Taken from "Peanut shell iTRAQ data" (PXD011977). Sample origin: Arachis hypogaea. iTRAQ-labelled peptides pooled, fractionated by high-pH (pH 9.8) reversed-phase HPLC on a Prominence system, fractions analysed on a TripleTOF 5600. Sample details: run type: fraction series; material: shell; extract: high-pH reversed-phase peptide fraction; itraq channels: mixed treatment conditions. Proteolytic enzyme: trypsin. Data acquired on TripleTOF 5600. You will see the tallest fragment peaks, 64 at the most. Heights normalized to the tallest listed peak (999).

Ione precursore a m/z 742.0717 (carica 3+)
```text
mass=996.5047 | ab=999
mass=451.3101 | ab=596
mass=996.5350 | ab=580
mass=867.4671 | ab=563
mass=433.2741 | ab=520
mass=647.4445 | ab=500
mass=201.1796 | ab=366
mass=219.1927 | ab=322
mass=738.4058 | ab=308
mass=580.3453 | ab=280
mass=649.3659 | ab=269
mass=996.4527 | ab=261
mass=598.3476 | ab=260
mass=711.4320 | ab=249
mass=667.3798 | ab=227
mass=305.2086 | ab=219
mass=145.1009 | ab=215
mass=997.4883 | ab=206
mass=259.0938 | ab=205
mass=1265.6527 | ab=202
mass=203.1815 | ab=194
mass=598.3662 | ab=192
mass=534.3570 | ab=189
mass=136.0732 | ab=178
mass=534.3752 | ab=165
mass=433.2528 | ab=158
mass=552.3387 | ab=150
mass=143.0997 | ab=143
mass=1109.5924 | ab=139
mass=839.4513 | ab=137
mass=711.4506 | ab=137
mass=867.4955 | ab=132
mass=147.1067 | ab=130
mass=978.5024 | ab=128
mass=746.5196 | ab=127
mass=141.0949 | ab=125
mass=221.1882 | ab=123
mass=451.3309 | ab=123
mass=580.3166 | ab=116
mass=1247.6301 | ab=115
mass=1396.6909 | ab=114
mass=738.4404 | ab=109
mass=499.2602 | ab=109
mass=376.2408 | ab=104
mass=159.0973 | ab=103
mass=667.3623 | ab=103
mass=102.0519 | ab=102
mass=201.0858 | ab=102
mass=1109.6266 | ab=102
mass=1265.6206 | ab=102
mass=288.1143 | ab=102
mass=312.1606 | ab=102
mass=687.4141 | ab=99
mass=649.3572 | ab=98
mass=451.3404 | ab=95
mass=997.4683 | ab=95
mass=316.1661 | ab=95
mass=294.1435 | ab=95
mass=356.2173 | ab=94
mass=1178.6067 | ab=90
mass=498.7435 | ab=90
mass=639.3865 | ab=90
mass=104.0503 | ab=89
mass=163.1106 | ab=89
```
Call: [iTRAQ8plex]-QFSAEEISSMVLM[Oxidation]K[iTRAQ8plex]
Estimated confidence: 99%
Mods: an iTRAQ 8-plex tag on the N-terminus, oxidation on M13 and an iTRAQ 8-plex tag on K14
Formula: C83[13C]14H162N22[15N]2O30S2
Precursor mass error: +8.6 ppm
Neutral mass: 2223.193 Da
Matched peaks: 451.3101 -> y(1) +K[iTRAQ8plex], 598.3476 -> y(2) +M[Oxidation], 711.4320 -> y(3) +L, 356.2173 -> y(3)^2+, 433.2741 -> b(1) +[iTRAQ8plex]-Q, 580.3453 -> b(2) +F, 667.3798 -> b(3) +S, 738.4058 -> b(4) +A, 867.4671 -> b(5) +E, 996.5047 -> b(6) +E, 1109.5924 -> b(7) +I, 534.3570 -> y(2)-64, 647.4445 -> y(3)-64, 649.3572 -> b(3)-18, 978.5024 -> b(6)-18, 1178.6067 -> b(8)-18, 1265.6206 -> b(9)-18, 1396.6909 -> b(10)-18, 552.3387 -> a(2), 639.3865 -> a(3), 259.0938 -> internal EE, 104.0503 -> Imm-M